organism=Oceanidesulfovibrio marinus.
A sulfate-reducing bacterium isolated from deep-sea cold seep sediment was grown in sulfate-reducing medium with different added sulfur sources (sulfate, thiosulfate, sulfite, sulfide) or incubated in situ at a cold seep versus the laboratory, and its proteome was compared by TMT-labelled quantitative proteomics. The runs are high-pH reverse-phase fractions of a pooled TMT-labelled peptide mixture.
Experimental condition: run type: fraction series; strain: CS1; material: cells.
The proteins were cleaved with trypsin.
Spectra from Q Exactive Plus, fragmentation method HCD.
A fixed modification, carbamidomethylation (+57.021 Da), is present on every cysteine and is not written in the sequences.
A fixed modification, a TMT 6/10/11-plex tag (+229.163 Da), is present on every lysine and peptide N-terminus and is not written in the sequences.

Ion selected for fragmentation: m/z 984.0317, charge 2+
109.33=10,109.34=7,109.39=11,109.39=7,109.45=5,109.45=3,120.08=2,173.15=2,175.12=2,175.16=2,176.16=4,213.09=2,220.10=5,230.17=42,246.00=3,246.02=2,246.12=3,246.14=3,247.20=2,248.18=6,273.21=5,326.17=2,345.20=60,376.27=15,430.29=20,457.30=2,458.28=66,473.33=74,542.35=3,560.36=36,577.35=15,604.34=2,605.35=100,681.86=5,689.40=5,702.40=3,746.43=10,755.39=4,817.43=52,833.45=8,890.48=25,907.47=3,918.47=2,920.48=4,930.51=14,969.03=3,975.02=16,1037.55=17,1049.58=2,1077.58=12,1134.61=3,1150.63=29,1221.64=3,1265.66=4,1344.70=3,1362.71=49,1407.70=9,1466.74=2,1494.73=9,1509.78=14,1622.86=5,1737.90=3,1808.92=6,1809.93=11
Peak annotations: 376.27 y1, 473.33 y2, 560.36 y3, 689.40 y4, 746.43 y5, 833.45 y6, 890.48 y7, 1037.55 y8, 1150.63 y9, 1265.66 y10, 1362.71 y11, 681.86 y11^2+, 1509.78 y12, 755.39 y12^2+, 1622.86 y13, 345.20 b1, 458.28 b2, 605.35 b3, 702.40 b4, 817.43 b5, 930.51 b6, 1077.58 b7, 1134.61 b8, 1221.64 b9, 1407.70 b11, 1494.73 b12, 542.35 y3-H2O, 1344.70 y11-H2O, 430.29 a2, 577.35 a3, 1049.58 a7, 1466.74 a12, 975.02 prec-H2O^2+, 213.09 internal PD, 326.17 internal PDL, 120.08 imm. F, 230.17 intact tag
Best hit: DIFPDLFGSGESPK (prob. 99%)
Mods: only the fixed ones
Elemental formula: C85[13C]8H141N17[15N]2O27
Precursor mass error: +1.8 ppm
Matched intensity: 86%
Bonds covered: 13 of 13
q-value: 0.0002
Species: Oceanidesulfovibrio marinus
Residues the ladder does not order: none